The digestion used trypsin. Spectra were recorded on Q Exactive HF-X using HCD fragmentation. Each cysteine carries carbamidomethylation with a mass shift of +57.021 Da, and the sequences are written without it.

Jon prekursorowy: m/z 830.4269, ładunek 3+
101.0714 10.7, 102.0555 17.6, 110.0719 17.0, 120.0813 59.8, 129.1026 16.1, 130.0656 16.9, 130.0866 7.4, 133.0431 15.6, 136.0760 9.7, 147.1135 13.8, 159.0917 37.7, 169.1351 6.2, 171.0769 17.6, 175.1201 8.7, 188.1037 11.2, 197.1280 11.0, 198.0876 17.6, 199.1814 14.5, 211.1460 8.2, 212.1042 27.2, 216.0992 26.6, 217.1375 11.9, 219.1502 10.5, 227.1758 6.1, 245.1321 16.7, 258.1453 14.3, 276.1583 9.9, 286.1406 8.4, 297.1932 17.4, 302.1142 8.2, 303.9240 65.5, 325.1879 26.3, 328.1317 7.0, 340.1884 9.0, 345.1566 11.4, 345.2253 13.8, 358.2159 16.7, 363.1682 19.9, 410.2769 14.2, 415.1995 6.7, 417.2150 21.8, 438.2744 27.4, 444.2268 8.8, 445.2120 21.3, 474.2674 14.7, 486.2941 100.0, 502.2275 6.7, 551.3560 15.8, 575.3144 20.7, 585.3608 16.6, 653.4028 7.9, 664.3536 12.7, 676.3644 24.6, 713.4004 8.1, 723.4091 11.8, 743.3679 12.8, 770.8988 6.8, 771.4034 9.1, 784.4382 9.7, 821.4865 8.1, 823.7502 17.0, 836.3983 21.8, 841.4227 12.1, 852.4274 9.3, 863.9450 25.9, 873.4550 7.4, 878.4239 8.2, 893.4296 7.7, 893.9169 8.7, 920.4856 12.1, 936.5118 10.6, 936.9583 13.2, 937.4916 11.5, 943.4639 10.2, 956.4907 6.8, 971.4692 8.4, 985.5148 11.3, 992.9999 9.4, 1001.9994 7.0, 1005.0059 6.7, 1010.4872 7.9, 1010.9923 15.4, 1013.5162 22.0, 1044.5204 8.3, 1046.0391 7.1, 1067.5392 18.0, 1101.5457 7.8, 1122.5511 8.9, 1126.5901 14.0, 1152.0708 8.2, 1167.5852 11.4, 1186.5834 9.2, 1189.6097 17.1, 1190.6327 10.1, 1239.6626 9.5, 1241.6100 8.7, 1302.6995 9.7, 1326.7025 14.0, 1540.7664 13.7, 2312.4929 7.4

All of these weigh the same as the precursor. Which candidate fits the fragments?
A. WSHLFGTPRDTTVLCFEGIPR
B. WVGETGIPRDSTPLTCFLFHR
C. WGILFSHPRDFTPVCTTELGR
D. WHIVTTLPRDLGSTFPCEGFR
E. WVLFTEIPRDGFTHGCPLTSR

C, namely WGILFSHPRDFTPVCTTELGR. Ion types: b and y; matched: 4 for A, 4 for B, 11 for C, 2 for D and 2 for E.

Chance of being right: 90%
Labelled peaks:
ion	m/z
y1	175.1201
y3	345.2253
y4	474.2674
y5	575.3144
y6	676.3644
y7	836.3983
y15 2+	893.4296
y16 2+	936.9583
y17 2+	1010.4872
y20 2+	1152.0708
b7	841.4227
b8-H2O	920.4856
immonium E	102.0555
immonium H	110.0719
immonium F	120.0813
immonium C(cam)	133.0431
immonium W	159.0917
y17 2+ M+1	1010.9923